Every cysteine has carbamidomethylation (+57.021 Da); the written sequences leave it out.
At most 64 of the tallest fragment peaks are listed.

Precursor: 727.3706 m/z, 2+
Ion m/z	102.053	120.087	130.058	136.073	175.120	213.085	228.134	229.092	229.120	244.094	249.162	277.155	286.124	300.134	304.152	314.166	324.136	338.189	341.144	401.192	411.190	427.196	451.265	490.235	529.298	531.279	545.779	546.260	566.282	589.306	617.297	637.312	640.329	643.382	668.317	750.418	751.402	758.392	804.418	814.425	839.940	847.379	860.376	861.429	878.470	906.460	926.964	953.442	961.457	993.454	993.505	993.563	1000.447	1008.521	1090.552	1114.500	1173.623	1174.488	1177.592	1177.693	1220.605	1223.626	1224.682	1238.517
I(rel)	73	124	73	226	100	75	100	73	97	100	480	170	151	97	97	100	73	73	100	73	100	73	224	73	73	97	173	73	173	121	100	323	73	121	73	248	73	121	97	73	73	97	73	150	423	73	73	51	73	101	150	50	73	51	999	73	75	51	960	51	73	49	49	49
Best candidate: YISPDQLADLYR
Confidence in the match: 99%
Other contenders: none found
Modifications: none | Share of listed intensity explained: 54% | Cleavages seen: 9 of 11 | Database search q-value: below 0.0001
Labelled peaks:
m/z 136.073: imm(Y)
m/z 175.120: y1
m/z 229.120: int(DL)
m/z 244.094: int(DQ)
m/z 249.162: a2
m/z 277.155: b2
m/z 338.189: y2
m/z 341.144: int(PDQ)
m/z 451.265: y3
m/z 545.779: y9^2
m/z 566.282: y4
m/z 589.306: y10^2
m/z 750.418: y6
m/z 878.470: y7
m/z 993.505: y8
m/z 1090.552: y9
m/z 1177.592: y10

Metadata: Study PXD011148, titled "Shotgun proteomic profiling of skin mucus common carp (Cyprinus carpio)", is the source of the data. The sample under study is from Cyprinus carpio. The sample: material: skin mucus; treatment: Ichthyophthirius multifiliis exposure by cohabitation; time: 1 day post-exposure; group: exposed 1 day. The digestion used trypsin. Acquisition was done on TripleTOF 5600.